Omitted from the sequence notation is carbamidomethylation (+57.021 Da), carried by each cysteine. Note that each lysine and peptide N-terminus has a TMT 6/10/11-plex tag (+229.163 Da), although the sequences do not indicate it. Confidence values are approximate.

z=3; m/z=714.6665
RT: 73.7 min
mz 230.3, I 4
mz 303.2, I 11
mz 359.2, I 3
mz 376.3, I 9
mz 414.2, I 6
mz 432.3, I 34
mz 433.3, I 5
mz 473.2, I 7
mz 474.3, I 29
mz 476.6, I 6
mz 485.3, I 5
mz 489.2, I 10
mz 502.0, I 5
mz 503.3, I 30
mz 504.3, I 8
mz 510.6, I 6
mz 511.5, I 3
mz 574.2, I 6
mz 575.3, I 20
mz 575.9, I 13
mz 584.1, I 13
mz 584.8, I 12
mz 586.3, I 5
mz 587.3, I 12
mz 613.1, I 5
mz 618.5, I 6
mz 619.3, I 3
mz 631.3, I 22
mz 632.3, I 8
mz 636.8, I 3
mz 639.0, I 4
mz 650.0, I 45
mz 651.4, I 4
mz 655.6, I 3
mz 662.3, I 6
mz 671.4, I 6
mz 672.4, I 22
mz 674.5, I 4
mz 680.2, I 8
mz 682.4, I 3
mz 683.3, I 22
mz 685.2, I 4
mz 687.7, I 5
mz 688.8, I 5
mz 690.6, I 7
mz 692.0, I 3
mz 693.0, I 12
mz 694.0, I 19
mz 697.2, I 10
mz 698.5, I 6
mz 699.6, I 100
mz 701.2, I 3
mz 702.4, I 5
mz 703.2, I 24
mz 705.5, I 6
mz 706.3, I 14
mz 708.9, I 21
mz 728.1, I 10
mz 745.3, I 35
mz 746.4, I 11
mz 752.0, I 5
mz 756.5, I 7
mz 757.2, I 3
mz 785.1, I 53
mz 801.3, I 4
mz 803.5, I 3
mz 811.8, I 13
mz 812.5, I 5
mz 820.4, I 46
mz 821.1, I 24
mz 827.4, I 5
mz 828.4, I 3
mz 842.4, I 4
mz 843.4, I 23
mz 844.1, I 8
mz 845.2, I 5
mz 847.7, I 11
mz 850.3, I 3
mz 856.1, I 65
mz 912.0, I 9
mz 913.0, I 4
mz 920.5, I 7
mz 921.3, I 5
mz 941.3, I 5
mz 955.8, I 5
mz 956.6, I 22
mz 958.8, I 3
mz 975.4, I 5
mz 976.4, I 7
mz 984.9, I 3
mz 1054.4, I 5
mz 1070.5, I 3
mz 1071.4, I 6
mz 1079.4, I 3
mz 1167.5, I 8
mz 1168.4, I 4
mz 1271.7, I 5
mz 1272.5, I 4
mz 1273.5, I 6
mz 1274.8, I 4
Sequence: MAGTMETSEMVNGAAEQR (99%)
Formula: C82[13C]4H145N24[15N]O32S3 | Theoretical neutral mass: 2140.9754 Da | Share of listed intensity explained: 49% | Bonds covered: 9 of 17 | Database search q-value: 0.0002 | From protein: Spectrin beta chain, non-erythrocytic 1 (Sptbn1, Q62261) | Organism: Mus musculus
What each peak is: 303.2 [y2], 432.3 [b2 or y3], 489.2 [b3], 503.3 [y4], 504.3 [y4 iso1], 575.3 [b9-18^2], 584.1 [b9^2], 587.3 [y11-18^2], 631.3 [y6], 632.3 [y6 iso1], 650.0 [b10^2], 699.6 [b11^2], 708.9 [p-18^3], 745.3 [y7], 746.4 [y7 iso1], 785.1 [b13^2], 820.4 [b14^2], 850.3 [b6], 856.1 [y16^2 or b15^2], 920.5 [b16^2], 1167.5 [b9], 1168.4 [b9 iso1]

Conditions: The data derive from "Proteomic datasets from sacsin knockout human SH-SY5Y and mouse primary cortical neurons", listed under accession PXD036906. The sample material stems from Mus musculus. Peptides were generated by digestion with trypsin. Which fragmentation method? CID. The fragment scans are low resolution (about ±0.5 m/z).